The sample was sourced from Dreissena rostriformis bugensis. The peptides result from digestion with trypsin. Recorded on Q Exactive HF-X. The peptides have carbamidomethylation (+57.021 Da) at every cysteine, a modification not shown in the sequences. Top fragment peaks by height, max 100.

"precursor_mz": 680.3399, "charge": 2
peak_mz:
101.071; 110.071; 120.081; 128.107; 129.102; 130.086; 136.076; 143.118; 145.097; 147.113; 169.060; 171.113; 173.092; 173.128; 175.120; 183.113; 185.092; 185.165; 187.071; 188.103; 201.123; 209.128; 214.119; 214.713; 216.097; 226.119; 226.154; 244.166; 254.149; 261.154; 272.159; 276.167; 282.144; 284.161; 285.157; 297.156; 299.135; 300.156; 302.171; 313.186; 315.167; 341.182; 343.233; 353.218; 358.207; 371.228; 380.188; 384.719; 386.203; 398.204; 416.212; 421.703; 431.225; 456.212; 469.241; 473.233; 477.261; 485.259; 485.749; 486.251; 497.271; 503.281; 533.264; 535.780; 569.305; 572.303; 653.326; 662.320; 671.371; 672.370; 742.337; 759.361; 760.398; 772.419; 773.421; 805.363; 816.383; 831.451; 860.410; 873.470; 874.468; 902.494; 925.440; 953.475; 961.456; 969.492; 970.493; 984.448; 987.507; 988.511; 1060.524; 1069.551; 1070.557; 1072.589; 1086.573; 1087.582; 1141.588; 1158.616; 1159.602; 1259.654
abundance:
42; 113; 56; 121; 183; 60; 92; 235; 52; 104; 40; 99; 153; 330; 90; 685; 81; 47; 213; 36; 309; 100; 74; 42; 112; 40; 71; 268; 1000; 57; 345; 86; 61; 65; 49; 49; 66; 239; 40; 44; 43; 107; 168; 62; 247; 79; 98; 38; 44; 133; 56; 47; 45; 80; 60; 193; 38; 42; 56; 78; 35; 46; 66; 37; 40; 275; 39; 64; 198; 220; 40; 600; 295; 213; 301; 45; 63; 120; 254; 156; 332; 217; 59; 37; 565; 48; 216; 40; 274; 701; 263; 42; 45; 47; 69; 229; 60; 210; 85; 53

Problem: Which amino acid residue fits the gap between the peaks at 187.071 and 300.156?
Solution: For a gap of 113.085, the match is leucine or isoleucine (L/I), with residue mass 113.084.

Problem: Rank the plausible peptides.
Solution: EGIVTTPEQETR
Chance of being right: 0.99
Alternative assignments: -

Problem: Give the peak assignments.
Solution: y1 175.120; y2 276.167; y4 533.264; y6 759.361; y6++ 380.188; y7 860.410; y8 961.456; y9 1060.524; b2 187.071; b3 300.156; y6-NH3 742.337; y7-H2O++ 421.703; b2-H2O 169.060; b3-H2O 282.144; a3 272.159; internal VTT-H2O 284.161; internal VTT 302.171; internal GIVT 371.228; internal TPEQ 456.212; Imm-Q 101.071

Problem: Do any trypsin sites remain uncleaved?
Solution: There are none.

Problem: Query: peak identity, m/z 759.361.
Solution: m/z 759.361 is assigned as y6, that is, the last 6 residues (PEQETR), charge 1+.